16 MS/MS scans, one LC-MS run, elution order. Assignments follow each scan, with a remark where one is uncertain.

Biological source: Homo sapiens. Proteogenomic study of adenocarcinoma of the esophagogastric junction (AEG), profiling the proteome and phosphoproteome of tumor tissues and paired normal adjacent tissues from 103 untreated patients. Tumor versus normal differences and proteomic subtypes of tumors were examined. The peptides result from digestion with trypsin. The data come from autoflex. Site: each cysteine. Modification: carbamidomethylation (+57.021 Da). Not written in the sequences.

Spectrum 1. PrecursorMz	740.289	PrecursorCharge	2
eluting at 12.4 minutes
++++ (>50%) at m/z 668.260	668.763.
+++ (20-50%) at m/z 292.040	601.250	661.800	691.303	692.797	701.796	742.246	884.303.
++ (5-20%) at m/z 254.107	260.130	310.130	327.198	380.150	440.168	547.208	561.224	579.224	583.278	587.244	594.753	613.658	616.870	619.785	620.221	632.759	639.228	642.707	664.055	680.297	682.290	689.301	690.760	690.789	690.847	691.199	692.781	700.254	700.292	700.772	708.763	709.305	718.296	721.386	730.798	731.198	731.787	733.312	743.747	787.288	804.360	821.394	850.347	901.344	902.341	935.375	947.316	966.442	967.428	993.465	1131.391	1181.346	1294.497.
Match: GSPSSYNSSSSS[+79.9663]PR
Match probability: 55%
Runners-up: GSPSSYNSSSS[+79.9663]SPR (15%); GSPSSYNSSS[+79.9663]SSPR (10%); GSPSSYNSS[+79.9663]SSSPR (5%)
Localization is not certain.
Identified fragments (first sequence): y6 = 700.25; y7 +S = 787.29; y8 +N = 901.34; y12++ = 668.26; y8-NH3 = 884.30; y9-H3PO4 = 966.44; b6-H2O = 561.22; precursor-H3PO4++ = 691.30; precursor-NH3++ = 731.79; y12++ 13C = 668.76; y8 13C = 902.34

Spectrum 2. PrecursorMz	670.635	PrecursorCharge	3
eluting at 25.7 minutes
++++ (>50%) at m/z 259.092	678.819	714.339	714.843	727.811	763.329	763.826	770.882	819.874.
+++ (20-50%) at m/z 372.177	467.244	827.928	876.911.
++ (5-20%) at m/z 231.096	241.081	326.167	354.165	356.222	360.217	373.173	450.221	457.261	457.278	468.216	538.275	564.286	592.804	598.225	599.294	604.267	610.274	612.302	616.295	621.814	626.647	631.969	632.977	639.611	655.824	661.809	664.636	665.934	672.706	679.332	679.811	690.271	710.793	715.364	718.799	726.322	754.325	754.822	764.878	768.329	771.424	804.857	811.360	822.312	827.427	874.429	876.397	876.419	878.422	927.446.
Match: LEELAALQT[+79.9663]LCS[+79.9663]SSISK
Match probability: 25%
Runners-up: LEELAALQT[+79.9663]LCSS[+79.9663]SISK (10%); LEELAALQTLCS[+79.9663]S[+79.9663]SISK (5%)
Localization is not certain.
Identified fragments (first sequence): y12++ = 727.81; y13++ +A = 763.33; y14++ +L = 819.87; b3 +LEE = 372.18; y12-H3PO4++ = 678.82; y12-H2O++ = 718.80; y13-H3PO4++ = 714.34; y13-H2O++ = 754.33; y13-NH3++ = 754.82; y14-H3PO4++ = 770.88; y14-NH3++ = 811.36; b3-H2O = 354.17; b4-H2O = 467.24; precursor-H2O+++ = 664.64; internal-EE-CO = 231.10; internal-EE-H2O = 241.08; internal-EE = 259.09; y13-H3PO4++ 13C = 714.84; y13++ 13C = 763.83

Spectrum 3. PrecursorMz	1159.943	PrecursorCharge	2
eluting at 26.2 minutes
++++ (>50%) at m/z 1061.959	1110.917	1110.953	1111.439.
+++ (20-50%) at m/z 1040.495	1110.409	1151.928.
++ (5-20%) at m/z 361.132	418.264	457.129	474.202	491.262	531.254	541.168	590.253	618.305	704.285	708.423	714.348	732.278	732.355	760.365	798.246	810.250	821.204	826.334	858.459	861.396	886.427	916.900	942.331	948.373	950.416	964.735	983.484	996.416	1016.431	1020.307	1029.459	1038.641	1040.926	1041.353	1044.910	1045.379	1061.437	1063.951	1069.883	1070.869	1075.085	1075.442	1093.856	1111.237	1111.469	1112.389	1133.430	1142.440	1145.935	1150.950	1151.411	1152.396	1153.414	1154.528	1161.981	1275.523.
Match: TEARS[+79.9663]S[+79.9663]DEENGPPSSPDLDR
Match probability: 45%
Runners-up: T[+79.9663]EARSS[+79.9663]DEENGPPSSPDLDR (25%); T[+79.9663]EARS[+79.9663]SDEENGPPSSPDLDR (20%)
Localization is not certain.
Identified fragments (first sequence): y8 = 886.43; y9 +P = 983.48; y10 +G = 1040.50; y11 +N = 1154.53; y18++ = 1044.91; precursor-H3PO4++ = 1110.95; precursor-H2O++ = 1150.95; precursor-NH3++ = 1151.41

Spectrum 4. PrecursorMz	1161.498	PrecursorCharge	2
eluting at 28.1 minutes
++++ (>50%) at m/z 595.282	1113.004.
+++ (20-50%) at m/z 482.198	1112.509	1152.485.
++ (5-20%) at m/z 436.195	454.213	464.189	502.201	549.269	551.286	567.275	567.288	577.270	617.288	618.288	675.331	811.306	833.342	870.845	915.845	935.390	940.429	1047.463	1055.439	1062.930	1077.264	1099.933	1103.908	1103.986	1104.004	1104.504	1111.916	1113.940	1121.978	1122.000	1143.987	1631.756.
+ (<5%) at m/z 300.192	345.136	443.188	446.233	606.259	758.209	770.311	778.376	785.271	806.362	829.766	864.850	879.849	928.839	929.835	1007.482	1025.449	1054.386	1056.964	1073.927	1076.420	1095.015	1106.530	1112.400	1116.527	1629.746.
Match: ESQHIPTAEGASGS[+79.9663]NTEEEIR
Match probability: 35%
Runners-up: ESQHIPTAEGAS[+79.9663]GSNTEEEIR (30%); ESQHIPTAEGASGSNT[+79.9663]EEEIR (15%); ESQHIPT[+79.9663]AEGASGSNTEEEIR (10%)
Localization is not certain.
Identified fragments (first sequence): y5 = 675.33; b3 +ESQ = 345.14; b4 +H = 482.20; b5 +I = 595.28; y16-H3PO4 = 1629.75; y18-H3PO4++ = 940.43; b4-H2O = 464.19; b5-H2O = 577.27; b11-NH3 = 1104.50; b17-H2O++ = 879.85; b20-H3PO4++ = 1025.45; a5 = 567.29; precursor-H3PO4++ = 1112.51; precursor-H2O++ = 1152.49; precursor-H3PO4++ 13C = 1113.00

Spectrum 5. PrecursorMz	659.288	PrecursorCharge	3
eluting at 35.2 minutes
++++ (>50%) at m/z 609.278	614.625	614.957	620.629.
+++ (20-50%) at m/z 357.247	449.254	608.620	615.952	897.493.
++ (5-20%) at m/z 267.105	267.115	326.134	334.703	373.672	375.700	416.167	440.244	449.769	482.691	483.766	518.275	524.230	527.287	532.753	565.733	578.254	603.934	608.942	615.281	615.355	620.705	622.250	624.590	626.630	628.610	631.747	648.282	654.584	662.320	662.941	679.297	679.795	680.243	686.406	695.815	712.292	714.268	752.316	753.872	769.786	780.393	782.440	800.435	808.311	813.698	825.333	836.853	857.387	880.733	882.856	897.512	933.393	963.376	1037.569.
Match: EHSLEDNSS[+79.9663]PNSLEPLK
Match probability: 85%
Identified fragments: y3 +PLK = 357.25; y6 +SLE = 686.41; y7 +N = 800.44; y8 +P = 897.51; y8++ = 449.25; y9++ +S[+79.9663] = 532.75; b2 +EH = 267.11; b7 = 825.33; y6-H2O++ = 334.70; y7-H2O = 782.44; y8-H2O++ = 440.24; y9-H3PO4++ = 483.77; y10-H3PO4++ = 527.29; b5-H2O = 578.25; b7-NH3 = 808.31; b12-H2O++ = 680.24; precursor-H3PO4+++ = 626.63

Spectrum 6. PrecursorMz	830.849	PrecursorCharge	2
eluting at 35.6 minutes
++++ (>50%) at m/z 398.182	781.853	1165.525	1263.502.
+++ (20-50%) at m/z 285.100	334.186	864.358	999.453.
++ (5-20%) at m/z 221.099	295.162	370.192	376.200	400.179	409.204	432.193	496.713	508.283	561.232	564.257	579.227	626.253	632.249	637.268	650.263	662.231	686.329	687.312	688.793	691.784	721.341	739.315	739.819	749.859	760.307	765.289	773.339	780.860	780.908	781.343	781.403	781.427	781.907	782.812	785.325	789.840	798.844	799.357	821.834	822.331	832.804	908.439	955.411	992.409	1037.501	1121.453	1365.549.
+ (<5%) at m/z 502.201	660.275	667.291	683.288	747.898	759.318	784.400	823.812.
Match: M[+15.9949]HLPS[+79.9663]PTDSNFYR
Match probability: 90%
Identified fragments: y5 = 686.33; y8 +PTD = 999.45; y10 +PS[+79.9663] = 1263.50; y10++ = 632.25; y11++ +L = 688.79; b2 +M[+15.9949]H = 285.10; b3 +L = 398.18; b5 +PS[+79.9663] = 662.23; y10-H3PO4 = 1165.53; b3-CH4SO = 334.19; b5-H3PO4 = 564.26; a3 = 370.19; precursor-H3PO4++ = 781.85; precursor-CH4SO++ = 798.84; precursor-H2O++ = 821.83; precursor-NH3++ = 822.33

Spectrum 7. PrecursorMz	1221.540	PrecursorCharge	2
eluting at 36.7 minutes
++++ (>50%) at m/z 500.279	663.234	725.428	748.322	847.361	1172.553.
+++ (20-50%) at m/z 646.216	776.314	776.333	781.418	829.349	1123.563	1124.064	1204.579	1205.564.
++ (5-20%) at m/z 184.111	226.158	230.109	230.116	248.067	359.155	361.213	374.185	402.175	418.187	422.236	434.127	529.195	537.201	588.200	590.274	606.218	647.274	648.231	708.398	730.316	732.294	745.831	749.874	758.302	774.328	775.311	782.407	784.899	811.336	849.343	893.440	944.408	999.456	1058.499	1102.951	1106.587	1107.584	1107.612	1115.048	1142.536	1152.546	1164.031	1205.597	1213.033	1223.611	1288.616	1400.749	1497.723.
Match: TQESCGIAPLT[+79.9663]PSQS[+79.9663]PKPEVR
Match probability: 90%
Runners-up: TQESCGIAPLT[+79.9663]PS[+79.9663]QSPKPEVR (10%)
Localization is not certain.
Identified fragments (first sequence): y4 = 500.28; y6 +PK = 725.43; y10 = 1204.58; b2 +TQ = 230.12; b3 +E = 359.16; b5 +SC = 606.22; b6 +G = 663.23; b7 +I = 776.33; b8 +A = 847.36; b9 +P = 944.41; y6-NH3 = 708.40; y10-H3PO4 = 1106.59; y13-H3PO4 = 1497.72; y14-H3PO4++ = 784.90; b5-H2O = 588.20; b6-NH3 = 646.22; b7-H2O = 758.30; b8-H2O = 829.35; precursor-H3PO4++ = 1172.55; precursor-NH3++ = 1213.03; internal-SC = 248.07

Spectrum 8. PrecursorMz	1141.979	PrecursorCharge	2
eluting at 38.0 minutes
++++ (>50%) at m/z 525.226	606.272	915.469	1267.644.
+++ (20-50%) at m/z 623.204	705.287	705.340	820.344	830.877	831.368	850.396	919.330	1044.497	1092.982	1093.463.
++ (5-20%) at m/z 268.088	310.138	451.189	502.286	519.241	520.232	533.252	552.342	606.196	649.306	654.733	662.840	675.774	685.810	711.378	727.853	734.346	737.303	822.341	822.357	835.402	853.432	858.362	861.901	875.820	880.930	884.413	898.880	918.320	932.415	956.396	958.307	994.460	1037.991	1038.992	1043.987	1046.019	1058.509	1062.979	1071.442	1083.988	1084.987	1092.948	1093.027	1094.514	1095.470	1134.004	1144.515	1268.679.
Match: T[+79.9663]PESQPDT[+79.9663]PPGTPLVSQDEK
Match probability: 85%
Runners-up: TPES[+79.9663]QPDT[+79.9663]PPGTPLVSQDEK (5%)
Localization is not certain.
Identified fragments (first sequence): y4 = 519.24; y5 +S = 606.27; y6 +V = 705.34; y8 +PL = 915.47; y12 = 1267.64; y15++ +PDT[+79.9663] = 830.88; b5 = 623.20; y15-NH3++ = 822.36; b3-H3PO4 = 310.14; b5-H3PO4 = 525.23; b7-H3PO4 = 737.30; b8-H3PO4 = 918.32; precursor-H3PO4++ = 1092.98

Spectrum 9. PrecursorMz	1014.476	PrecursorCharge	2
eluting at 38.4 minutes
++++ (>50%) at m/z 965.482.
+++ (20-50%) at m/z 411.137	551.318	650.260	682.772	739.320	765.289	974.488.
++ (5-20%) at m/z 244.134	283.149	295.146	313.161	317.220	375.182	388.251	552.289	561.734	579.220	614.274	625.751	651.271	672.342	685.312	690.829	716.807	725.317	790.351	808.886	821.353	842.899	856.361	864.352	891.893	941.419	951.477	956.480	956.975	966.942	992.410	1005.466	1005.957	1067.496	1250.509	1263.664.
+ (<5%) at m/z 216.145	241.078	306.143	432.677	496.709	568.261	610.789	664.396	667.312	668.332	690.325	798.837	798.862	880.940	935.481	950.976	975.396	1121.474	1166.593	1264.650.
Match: RSS[+79.9663]PAADVQEENLYAAVK
Match probability: 90%
Runners-up: RS[+79.9663]SPAADVQEENLYAAVK (5%)
Localization is not certain.
Identified fragments (first sequence): y3 +AVK = 317.22; y4 +A = 388.25; y5 +Y = 551.32; y6 +L = 664.40; y11 = 1263.66; b3 +RSS[+79.9663] = 411.14; b5 +PA = 579.22; b6 +A = 650.26; b7 +D = 765.29; b8 +V = 864.35; b9 +Q = 992.41; b9++ = 496.71; b10 +E = 1121.47; b11 +E = 1250.51; b11++ = 625.75; b12++ +N = 682.77; b13++ +L = 739.32; b15++ +YA = 856.36; b16++ +A = 891.89; b17++ +V = 941.42; b3-H3PO4 = 313.16; b6-H3PO4 = 552.29; b7-H3PO4 = 667.31; b9-NH3 = 975.40; b13-H3PO4++ = 690.33; b16-H3PO4++ = 842.90; a2 = 216.15; precursor-H3PO4++ = 965.48; precursor-H2O++ = 1005.47; precursor-NH3++ = 1005.96; internal-YAA = 306.14

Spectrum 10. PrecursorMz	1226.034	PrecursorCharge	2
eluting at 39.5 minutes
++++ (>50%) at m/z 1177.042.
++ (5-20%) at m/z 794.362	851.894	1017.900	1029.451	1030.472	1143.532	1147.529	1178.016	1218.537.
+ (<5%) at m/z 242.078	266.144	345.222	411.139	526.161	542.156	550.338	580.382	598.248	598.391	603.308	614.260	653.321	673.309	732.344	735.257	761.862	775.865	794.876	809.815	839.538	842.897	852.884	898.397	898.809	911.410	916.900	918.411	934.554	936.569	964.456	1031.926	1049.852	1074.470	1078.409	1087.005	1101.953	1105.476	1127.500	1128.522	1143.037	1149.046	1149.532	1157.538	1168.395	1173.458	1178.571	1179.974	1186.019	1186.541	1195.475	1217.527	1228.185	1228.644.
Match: S[+79.9663]LLPEEDRNNVGEGEEEELGR
Match probability: 90%
Identified fragments: y3 +LGR = 345.22; y5 +EE = 603.31; y6 +E = 732.34; y8 +GE = 918.41; y14++ = 794.36; y15++ +D = 851.89; y18++ +PEE = 1029.45; y11-NH3 = 1186.54; b19-NH3++ = 1101.95; precursor-H3PO4++ = 1177.04; precursor-NH3++ = 1217.53

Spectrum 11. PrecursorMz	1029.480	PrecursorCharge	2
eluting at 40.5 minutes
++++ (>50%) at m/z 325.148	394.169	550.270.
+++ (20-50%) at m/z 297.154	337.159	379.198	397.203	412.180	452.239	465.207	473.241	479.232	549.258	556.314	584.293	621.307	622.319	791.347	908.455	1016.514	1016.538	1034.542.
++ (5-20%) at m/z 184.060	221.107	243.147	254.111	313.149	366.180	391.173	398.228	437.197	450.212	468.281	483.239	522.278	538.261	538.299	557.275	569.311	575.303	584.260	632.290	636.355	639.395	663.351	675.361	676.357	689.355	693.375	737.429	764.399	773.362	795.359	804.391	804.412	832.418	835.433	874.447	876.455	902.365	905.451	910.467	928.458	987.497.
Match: [-17.0265]-QAAASATQTIAAAQHAAST[+79.9663]PK
Match probability: 55%
Runners-up: [-17.0265]-QAAASATQTIAAAQHAAS[+79.9663]TPK (35%)
Localization is not certain.
Identified fragments (first sequence): y7 = 791.35; b3 +[-17.0265]-QAA = 254.11; b4 +A = 325.15; b5 +S = 412.18; b7 +AT = 584.26; y8-NH3 = 902.37; y11-H3PO4 = 1034.54; b5-H2O = 394.17; b6-H2O = 465.21; b9-H2O = 795.36; a4 = 297.15; internal-AQH = 337.16

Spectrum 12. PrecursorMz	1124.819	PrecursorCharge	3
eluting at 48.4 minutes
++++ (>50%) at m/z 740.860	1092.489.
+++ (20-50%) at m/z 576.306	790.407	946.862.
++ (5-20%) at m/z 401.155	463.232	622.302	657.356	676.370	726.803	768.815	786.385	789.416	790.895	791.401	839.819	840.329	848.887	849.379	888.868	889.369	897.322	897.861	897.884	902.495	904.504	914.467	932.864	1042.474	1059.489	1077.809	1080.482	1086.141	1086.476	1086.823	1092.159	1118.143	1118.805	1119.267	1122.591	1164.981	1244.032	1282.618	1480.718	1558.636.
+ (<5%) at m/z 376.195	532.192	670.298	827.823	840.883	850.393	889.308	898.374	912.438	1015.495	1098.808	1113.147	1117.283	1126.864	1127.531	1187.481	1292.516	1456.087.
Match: KKPSTDEQTS[+79.9663]S[+79.9663]AEEDVPTCGYLNVLSNSR
Match probability: 70%
Runners-up: KKPSTDEQT[+79.9663]SS[+79.9663]AEEDVPTCGYLNVLSNSR (10%); KKPSTDEQT[+79.9663]S[+79.9663]SAEEDVPTCGYLNVLSNSR (10%)
Localization is not certain.
Identified fragments (first sequence): y3 +NSR = 376.20; y4 +S = 463.23; y5 +L = 576.31; y7 +NV = 789.42; y8 +L = 902.50; y10 +GY = 1122.59; y11 +C = 1282.62; y13 +PT = 1480.72; y13++ = 740.86; y14++ +V = 790.41; y16++ +ED = 912.44; y27++ = 1558.64; b6 = 657.36; b7 +E = 786.39; b8 +Q = 914.47; b9 +T = 1015.50; b14++ = 839.82; b15++ +D = 897.32; b16++ +V = 946.86; b22++ = 1292.52; b16-H3PO4++ = 897.88; precursor-H3PO4+++ = 1092.16; precursor-H2O+++ = 1118.81; precursor-H3PO4+++ 13C = 1092.49

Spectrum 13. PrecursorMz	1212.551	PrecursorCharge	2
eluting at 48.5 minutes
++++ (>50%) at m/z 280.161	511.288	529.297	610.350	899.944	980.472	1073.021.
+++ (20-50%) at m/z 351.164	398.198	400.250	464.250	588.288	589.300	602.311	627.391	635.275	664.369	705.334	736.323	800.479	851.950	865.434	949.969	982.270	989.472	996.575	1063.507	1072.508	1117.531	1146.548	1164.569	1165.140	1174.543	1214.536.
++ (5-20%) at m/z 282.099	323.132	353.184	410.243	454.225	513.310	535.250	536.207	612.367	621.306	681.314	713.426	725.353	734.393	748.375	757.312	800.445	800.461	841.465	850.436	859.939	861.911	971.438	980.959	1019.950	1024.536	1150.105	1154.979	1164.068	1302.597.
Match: S[+79.9663]LPSPSLSSSVQGQGPVTMEAER
Match probability: 75%
Runners-up: SLPS[+79.9663]PSLSSSVQGQGPVTMEAER (15%)
Localization is not certain.
Identified fragments (first sequence): y5 = 635.28; y6 +T = 736.32; y9 +GPV = 989.47; y10 +Q = 1117.53; y11 +G = 1174.54; y12 +Q = 1302.60; y19++ = 980.47; y21++ +PS = 1072.51; y21-H2O++ = 1063.51; b3-H3PO4 = 280.16; b5-H3PO4 = 464.25; b7-H3PO4 = 664.37

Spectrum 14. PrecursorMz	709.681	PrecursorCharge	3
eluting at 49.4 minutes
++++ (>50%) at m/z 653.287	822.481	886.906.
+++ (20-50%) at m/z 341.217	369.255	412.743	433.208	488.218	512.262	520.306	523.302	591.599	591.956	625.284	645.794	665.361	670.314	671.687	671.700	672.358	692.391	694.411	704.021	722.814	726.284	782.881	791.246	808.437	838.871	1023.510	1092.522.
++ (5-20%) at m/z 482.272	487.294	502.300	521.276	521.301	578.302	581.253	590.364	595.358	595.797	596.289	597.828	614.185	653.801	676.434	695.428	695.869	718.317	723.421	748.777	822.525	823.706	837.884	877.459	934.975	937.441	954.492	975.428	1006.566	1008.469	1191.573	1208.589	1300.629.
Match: VIRPLDQPSS[+79.9663]FDATPYIK
Match probability: 85%
Identified fragments: y4 = 520.31; y6 +AT = 692.39; y8 +FD = 954.49; y11++ +PSS[+79.9663] = 653.29; b3 +VIR = 369.26; b6 +PLD = 694.41; b7 +Q = 822.48; b9 +PS = 1006.57; b12++ +S[+79.9663]FD = 718.32; y4-H2O = 502.30; y9-H3PO4 = 1023.51; y9-H3PO4++ = 512.26; precursor-NH3+++ = 704.02; internal-ATPY = 433.21; internal-RPLD = 482.27; internal-PSS[+79.9663]FD = 614.19

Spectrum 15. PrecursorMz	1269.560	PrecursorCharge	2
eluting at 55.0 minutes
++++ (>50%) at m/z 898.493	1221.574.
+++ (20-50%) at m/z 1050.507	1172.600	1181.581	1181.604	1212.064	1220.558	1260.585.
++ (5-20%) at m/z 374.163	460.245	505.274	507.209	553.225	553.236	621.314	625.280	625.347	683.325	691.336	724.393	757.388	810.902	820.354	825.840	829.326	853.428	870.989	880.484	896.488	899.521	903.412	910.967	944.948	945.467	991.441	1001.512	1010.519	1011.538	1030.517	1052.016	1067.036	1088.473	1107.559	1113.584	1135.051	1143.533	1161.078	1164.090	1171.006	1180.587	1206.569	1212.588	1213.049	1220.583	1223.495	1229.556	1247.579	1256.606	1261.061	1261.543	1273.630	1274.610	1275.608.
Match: GPGEPDSPT[+79.9663]PLHPPT[+79.9663]PPILSTDR
Match probability: 60%
Runners-up: GPGEPDS[+79.9663]PTPLHPPT[+79.9663]PPILSTDR (25%)
Localization is not certain.
Identified fragments (first sequence): y8 = 898.49; y11 +PPT[+79.9663] = 1273.63; y14++ +PLH = 810.90; b6 = 553.23; y3-NH3 = 374.16; y8-H2O = 880.48; y11-NH3 = 1256.61; y19-H3PO4++ = 1050.51; y21-H3PO4++ = 1143.53; b9-H3PO4 = 820.35; precursor-H3PO4++ = 1220.58; precursor-H2O++ = 1260.59; precursor-NH3++ = 1261.06

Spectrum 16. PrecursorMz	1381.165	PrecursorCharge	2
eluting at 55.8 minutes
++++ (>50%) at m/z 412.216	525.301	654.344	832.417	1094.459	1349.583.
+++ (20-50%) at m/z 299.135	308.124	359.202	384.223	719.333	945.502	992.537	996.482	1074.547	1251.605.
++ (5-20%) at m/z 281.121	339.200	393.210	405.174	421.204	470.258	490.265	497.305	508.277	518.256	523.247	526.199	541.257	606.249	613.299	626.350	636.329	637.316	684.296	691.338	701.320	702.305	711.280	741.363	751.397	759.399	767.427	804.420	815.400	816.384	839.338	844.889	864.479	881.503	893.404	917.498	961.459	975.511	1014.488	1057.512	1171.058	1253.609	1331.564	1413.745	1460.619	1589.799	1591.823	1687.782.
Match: SGYIPSNILEPLQPGTPGTQGQS[+79.9663]PSR
Match probability: 98%
Identified fragments: y3 +PSR = 359.20; y4 +S[+79.9663] = 526.20; y6 +GQ = 711.28; y7 +Q = 839.34; y10 +PGT = 1094.46; y13 +PGT = 1349.58; y16 +PLQ = 1687.78; y22++ = 1171.06; b3 +SGY = 308.12; b4 +I = 421.20; b5 +P = 518.26; b7 +SN = 719.33; b8 +I = 832.42; b9 +L = 945.50; b10 +E = 1074.55; y6-H3PO4 = 613.30; y7-H3PO4 = 741.36; y10-H3PO4 = 996.48; y13-H3PO4 = 1251.61; y13-H2O = 1331.56; y14-NH3 = 1460.62; y16-H3PO4 = 1589.80; b7-H2O = 701.32; b7-NH3 = 702.31; b8-NH3 = 815.40; b10-NH3 = 1057.51; a4 = 393.21; a5 = 490.27; a7 = 691.34; a8 = 804.42; internal-PSN = 299.14; internal-PLQ = 339.20; internal-IPSN = 412.22; internal-NILE = 470.26; internal-PSNIL = 525.30; internal-PSNILE = 654.34